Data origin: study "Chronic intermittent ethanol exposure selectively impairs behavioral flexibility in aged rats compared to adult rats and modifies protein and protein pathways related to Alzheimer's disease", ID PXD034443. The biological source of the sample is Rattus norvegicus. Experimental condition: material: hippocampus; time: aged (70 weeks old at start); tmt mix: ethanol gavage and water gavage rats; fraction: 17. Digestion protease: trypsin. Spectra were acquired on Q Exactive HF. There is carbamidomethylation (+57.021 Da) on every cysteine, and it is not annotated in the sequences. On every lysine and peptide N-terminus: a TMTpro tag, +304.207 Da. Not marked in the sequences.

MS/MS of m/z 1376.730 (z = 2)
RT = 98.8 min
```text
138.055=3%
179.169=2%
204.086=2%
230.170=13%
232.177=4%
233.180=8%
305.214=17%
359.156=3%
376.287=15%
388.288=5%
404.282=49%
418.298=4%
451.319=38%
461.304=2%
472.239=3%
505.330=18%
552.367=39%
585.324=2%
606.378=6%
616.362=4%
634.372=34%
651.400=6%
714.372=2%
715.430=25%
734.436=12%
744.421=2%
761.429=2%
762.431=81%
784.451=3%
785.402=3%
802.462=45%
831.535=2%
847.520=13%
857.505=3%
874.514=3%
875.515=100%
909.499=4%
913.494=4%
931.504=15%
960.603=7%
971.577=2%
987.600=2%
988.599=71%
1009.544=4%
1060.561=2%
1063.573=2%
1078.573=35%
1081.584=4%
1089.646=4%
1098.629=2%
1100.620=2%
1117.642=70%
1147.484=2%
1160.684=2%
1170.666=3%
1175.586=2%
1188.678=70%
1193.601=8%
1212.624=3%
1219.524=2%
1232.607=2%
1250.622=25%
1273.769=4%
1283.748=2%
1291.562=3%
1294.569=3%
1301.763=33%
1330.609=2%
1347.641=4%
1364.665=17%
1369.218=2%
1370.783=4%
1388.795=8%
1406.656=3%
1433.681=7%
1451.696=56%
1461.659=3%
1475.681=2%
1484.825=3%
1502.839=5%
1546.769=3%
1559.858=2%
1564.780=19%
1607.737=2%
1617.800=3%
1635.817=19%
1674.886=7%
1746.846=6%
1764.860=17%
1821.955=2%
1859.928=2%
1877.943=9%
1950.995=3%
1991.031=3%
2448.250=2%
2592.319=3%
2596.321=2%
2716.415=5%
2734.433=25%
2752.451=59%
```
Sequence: VTEQLIEAISNGDFESYTK
Probability: 0.99
Lower-ranked matches: -
Mods: only the fixed ones | Elemental formula: C110[13C]14H196N24[15N]4O41 | Theoretical neutral mass: 2751.4464 Da | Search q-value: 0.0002 | Source protein: Calcium/calmodulin-dependent protein kinase type II subunit alpha (Camk2a, P11275) | Species: Rattus norvegicus
Peak assignments:
451.319 y1
552.367 y2
715.430 y3
802.462 y4
931.504 y5
1078.573 y6
1193.601 y7
1250.622 y8
1364.665 y9
1451.696 y10
1564.780 y11
1635.817 y12
1764.860 y13
1877.943 y14
1991.031 y15
404.282 b1
505.330 b2
634.372 b3
762.431 b4
875.515 b5
988.599 b6
1117.642 b7
1188.678 b8
1301.763 b9
1388.795 b10
1502.839 b11
1559.858 b12
1674.886 b13
1821.955 b14
1950.995 b15
784.451 y4-H2O
913.494 y5-H2O
1060.561 y6-H2O
1175.586 y7-H2O
1232.607 y8-H2O
1347.641 y9-NH3
1433.681 y10-H2O
1546.769 y11-H2O
1617.800 y12-H2O
1746.846 y13-H2O
1859.928 y14-H2O
616.362 b3-H2O
744.421 b4-H2O
857.505 b5-H2O
971.577 b6-NH3
1100.620 b7-NH3
1170.666 b8-H2O
1283.748 b9-H2O
1370.783 b10-H2O
1484.825 b11-H2O
376.287 a1
606.378 a3
734.436 a4
847.520 a5
960.603 a6
1089.646 a7
1160.684 a8
1273.769 a9
2752.451 parent
359.156 internal-TEQ
472.239 internal-TEQL
305.214 whole tag